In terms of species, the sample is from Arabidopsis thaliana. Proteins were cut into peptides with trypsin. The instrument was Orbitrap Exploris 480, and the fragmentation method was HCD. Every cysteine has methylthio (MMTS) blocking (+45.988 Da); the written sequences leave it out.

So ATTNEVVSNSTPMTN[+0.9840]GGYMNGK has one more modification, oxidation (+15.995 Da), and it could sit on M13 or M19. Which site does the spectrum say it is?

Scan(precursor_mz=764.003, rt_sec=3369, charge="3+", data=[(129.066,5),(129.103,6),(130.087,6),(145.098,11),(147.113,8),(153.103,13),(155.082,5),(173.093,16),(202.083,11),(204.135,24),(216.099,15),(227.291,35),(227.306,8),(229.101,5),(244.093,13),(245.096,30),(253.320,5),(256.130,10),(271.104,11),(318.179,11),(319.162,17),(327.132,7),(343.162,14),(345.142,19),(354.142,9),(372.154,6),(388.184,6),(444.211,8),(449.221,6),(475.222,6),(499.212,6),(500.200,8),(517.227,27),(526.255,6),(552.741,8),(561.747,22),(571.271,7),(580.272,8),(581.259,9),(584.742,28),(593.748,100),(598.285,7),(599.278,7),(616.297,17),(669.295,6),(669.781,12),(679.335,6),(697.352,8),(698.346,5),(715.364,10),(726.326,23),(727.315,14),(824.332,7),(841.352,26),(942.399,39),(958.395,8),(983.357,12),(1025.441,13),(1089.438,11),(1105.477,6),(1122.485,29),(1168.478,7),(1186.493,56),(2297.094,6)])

Result: site M13, ATTNEVVSNSTPM[+15.9949]TN[+0.9840]GGYMNGK. The ions y7 at 726.326, y8 at 841.352 and y9 at 942.399 fit M13 and not M19.

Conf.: 0.90
Peak labels: {"y1": 147.113, "y2": 204.135, "y3": 318.179, "y4": 449.221, "y7": 726.326, "y8": 841.352, "y9": 942.399, "y10": 1089.438, "y11": 1186.493, "y11²⁺": 593.748, "b2": 173.093, "b4": 388.184, "b5": 517.227, "b6": 616.297, "b7": 715.364, "y1-H2O": 129.103, "y1-NH3": 130.087, "y8-NH3": 824.332, "y10-CH4SO": 1025.441, "y11-CH4SO": 1122.485, "y11-H2O": 1168.478, "y11-CH4SO²⁺": 561.747, "y11-H2O²⁺": 584.742, "b2-H2O": 155.082, "b3-H2O": 256.130, "b5-H2O": 499.212, "b5-NH3": 500.200, "b6-H2O": 598.285, "b7-H2O": 697.352, "a2": 145.098, "internal-SN": 202.083, "internal-TN": 216.099, "internal-NE": 244.093, "internal-PM[+15.9949]": 245.096, "internal-TNE-H2O": 327.132, "internal-NEV": 343.162, "internal-TNE": 345.142, "internal-TNEV": 444.211}